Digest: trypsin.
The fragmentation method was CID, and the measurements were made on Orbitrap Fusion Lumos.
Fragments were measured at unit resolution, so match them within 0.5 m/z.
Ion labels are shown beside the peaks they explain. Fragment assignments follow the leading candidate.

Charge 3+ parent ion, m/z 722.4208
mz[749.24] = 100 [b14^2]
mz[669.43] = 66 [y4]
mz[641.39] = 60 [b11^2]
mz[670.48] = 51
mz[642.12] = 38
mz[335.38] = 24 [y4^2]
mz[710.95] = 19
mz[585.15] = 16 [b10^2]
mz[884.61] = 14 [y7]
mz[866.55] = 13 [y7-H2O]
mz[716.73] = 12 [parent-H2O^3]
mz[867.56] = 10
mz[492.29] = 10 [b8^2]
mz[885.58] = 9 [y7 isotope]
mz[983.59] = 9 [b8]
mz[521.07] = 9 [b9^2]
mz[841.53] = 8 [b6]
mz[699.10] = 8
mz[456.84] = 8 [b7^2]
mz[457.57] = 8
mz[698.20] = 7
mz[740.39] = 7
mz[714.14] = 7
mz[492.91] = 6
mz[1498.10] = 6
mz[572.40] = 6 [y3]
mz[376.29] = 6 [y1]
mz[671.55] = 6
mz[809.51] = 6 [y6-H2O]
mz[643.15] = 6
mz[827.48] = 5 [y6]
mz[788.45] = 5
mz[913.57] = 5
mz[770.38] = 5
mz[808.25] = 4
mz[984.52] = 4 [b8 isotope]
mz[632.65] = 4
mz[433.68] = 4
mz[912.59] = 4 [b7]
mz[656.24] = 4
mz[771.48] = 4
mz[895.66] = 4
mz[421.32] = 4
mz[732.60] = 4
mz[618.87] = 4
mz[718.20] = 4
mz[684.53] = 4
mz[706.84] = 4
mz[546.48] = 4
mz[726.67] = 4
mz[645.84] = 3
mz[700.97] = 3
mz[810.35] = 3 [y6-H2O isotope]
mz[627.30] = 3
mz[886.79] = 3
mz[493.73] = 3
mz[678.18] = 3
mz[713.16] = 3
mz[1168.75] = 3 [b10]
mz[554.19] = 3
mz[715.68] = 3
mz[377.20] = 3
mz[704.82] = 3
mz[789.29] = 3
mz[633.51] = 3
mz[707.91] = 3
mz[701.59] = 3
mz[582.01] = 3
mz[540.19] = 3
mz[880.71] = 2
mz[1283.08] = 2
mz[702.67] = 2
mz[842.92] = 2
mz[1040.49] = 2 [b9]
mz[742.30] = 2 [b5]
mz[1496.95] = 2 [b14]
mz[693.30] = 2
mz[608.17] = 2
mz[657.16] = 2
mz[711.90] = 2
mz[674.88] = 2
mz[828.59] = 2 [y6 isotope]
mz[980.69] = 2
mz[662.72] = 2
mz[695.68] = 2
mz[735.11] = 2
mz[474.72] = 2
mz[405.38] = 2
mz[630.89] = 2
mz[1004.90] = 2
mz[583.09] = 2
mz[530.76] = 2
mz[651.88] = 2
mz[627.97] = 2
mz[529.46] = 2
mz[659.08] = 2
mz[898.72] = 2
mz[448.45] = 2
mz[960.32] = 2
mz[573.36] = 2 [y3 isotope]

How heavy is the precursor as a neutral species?
2164.241 Da = 3 × (m/z − 1.00728).

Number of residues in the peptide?
Its length is 18 residues.

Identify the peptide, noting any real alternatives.
1. (tmt)-AQNAQVAAGQLGGTPPVK(tmt) | very high, 99%

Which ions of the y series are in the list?
y1, y3, y4, y6 and y7.

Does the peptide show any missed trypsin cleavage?
No missed cleavages.

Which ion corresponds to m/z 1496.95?
That peak, m/z 1496.95, is b14: the first 14 residues (AQNAQVAAGQLGGT), charge 1+.

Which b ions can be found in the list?
b5, b6, b7, b8, b9, b10, b11 and b14.